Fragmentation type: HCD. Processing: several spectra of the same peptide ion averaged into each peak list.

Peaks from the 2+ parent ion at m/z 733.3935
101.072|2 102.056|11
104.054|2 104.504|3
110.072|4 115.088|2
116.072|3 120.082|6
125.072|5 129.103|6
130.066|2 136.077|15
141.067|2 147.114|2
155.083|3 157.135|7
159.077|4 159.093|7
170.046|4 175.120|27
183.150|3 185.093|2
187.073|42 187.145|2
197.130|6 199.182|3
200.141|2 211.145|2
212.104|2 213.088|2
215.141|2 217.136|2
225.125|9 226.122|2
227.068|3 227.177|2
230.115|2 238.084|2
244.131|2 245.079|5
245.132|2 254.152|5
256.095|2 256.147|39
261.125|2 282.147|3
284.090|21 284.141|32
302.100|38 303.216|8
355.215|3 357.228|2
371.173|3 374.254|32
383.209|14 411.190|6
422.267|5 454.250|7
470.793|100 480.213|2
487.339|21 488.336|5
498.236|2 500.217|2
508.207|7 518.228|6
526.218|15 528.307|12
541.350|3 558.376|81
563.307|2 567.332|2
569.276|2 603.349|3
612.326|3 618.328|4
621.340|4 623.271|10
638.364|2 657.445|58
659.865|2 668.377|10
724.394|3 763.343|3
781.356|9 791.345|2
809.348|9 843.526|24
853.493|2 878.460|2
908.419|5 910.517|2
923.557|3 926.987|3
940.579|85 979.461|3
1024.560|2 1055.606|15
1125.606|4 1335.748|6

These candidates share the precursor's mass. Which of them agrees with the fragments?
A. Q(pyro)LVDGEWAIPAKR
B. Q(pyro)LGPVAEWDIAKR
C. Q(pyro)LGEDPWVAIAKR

Final answer: C, Q(pyro)LGEDPWVAIAKR. The b and y ions that match come to 5 for A, 8 for B and 21 for C.

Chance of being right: 99%
Peak labels:
470.793 → y8++
940.579 → y8
558.376 → y5
657.445 → y6
187.073 → int GE
256.147 → int PW-CO
302.100 → int GED
374.254 → y3
284.141 → int PW
175.120 → y1
843.526 → y7
487.339 → y4
284.090 → int GED-H2O
1055.606 → y9
526.218 → b5
383.209 → int PWV
528.307 → y9++
102.056 → imm(E)
623.271 → b6
225.125 → b2
809.348 → b7
781.356 → a7
303.216 → y2
454.250 → int PWVA
508.207 → b5-H2O
159.093 → imm(W)
411.190 → b4
197.130 → a2
908.419 → b8
245.079 → int ED
488.336 → y4 iso1
422.267 → y7++
254.152 → a3
621.340 → y11++
159.077 → int GE-CO
724.394 → precursor-H2O++
923.557 → y8-NH3
979.461 → b9
227.068 → int ED-H2O
282.147 → b3
541.350 → y5-NH3
185.093 → int DP-CO
567.332 → int PWVAI
213.088 → int DP
791.345 → b7-H2O
200.141 → int AK
498.236 → int DPWV
638.364 → int PWVAIA
357.228 → y3-NH3